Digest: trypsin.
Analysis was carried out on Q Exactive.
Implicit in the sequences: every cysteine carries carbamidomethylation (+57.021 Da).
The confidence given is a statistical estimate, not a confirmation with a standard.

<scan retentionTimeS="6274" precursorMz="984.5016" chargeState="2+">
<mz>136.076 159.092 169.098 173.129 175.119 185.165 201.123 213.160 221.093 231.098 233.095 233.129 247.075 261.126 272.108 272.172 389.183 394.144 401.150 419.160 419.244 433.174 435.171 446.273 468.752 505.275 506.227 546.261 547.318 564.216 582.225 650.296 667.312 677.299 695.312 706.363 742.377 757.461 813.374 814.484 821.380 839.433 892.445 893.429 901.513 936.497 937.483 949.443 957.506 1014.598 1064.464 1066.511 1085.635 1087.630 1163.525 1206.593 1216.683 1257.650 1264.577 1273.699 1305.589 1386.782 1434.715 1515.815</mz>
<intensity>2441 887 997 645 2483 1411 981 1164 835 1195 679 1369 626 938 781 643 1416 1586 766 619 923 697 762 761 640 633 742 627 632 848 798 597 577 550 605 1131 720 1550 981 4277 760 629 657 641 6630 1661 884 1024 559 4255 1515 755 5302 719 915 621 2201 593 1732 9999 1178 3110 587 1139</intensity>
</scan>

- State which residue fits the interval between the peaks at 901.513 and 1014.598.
  For a gap of 113.085, the match is leucine or isoleucine (L/I), with residue mass 113.084.

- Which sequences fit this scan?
  YGMTEIGMALSGPLTTAVR
Confidence: firm

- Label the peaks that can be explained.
  y13 1273.699 | y9 901.513 | y11 1085.635 | y8 814.484 | y10 1014.598 | y14 1386.782 | y1 175.119 | imm. Y 136.076 | y12 1216.683 | y7 757.461 | internal-TE 231.098 | y15 1515.815 | internal-LS 201.123 | b5-H2O 564.216 | b2 221.093 | b5 582.225 | b4-H2O 435.171 | y4 446.273 | internal-MT 233.095 | internal-LS-CO 173.129 | y5 547.318 | internal-GMTE 419.160 | b6 695.312 | a6 667.312 | b6-H2O 677.299

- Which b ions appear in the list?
  b2, b5 and b6.

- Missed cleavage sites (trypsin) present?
  There are none.

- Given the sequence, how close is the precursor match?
  Calculated m/z 984.5001 implies an error of +1.5 ppm.

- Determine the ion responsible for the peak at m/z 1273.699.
  At m/z 1273.699: y13, corresponding to the last 13 residues (GMALSGPLTTAVR), charge 1+.